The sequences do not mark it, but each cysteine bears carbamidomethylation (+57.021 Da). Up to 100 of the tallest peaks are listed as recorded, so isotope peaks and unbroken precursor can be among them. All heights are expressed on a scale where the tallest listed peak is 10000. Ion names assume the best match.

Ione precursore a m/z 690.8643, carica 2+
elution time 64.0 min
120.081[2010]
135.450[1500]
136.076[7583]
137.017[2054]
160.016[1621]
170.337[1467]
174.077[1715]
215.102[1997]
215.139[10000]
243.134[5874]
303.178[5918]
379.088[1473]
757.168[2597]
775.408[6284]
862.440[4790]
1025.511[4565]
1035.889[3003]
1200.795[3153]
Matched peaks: 303.178: y3; 775.408: y7; 862.440: y8; 1025.511: y9; 243.134: b2; 215.139: a2; 120.081: F immonium; 136.076: Y immonium
Peptide call: ELLYSPLFDGAR 90%
Calculated monoisotopic mass: 1379.7085 Da
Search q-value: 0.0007
Protein match: ArgE/DapE family peptidase (HMPREF9195_00564, A0AA87NTJ9)
Neutral mass: 1379.714 Da

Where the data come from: Recorded for this sample: material: cell pellet. The protease here was trypsin. Instrument used: Q Exactive.